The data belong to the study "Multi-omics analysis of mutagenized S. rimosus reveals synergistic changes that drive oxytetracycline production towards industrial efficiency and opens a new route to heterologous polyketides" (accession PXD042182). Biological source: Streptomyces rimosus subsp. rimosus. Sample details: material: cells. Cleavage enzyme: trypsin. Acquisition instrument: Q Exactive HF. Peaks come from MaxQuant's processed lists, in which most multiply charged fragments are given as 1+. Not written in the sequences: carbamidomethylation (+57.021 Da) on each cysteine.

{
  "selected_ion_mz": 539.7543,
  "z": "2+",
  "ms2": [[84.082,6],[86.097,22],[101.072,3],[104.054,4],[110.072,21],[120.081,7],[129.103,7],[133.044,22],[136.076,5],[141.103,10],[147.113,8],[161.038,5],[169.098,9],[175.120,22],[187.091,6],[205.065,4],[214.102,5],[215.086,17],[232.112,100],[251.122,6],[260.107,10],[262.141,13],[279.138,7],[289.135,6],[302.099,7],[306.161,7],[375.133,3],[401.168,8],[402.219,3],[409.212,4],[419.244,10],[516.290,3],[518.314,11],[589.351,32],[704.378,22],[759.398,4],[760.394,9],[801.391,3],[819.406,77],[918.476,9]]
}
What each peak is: y(1) 175.120 | y(2) 306.161 | y(3) 419.244 | y(4) 518.314 | y(5) 589.351 | y(6) 704.378 | y(7) 819.406 | y(8) 918.476 | b(2) 260.107 | b(3) 375.133 | y(2)-NH3 289.135 | y(3)-NH3 402.219 | y(7)-H2O 801.391 | a(1) 133.044 | a(2) 232.112 | int(DDA) 302.099 | int(VDDA) 401.168 | L/I immonium 86.097 | M immonium 104.054
Best hit: CVDDAVIMR, high, 99%
Elemental formula: C43H75N13O15S2; Theoretical neutral mass: 1077.4947 Da; Precursor mass error: -0.6 ppm; Share of listed intensity explained: 71%; Backbone bonds with an ion: 8 of 8; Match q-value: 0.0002; Species: Streptomyces rimosus; Measured neutral mass: 1077.494 Da; Order not fixed by the main ion series: none